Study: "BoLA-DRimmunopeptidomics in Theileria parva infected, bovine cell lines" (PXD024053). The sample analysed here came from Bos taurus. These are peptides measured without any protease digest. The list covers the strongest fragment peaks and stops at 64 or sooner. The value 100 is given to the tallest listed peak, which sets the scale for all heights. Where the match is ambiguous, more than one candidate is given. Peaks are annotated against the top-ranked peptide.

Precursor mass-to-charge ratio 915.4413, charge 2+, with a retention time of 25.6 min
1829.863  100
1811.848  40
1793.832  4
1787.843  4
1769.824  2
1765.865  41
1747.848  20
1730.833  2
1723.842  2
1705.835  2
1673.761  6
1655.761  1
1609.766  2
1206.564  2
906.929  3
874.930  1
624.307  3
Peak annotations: y6 (624.307), precursor-NH3++ (906.929), b10 (1206.564), y15-CH4SO (1609.766), b15 (1655.761), y15 (1673.761), precursor (1829.863)
Top hit: RPGIYRSNM(+15.99)DGSAAYR - toss-up, 60% / anything else - toss-up, 40%
Precursor neutral mass: 1828.868 Da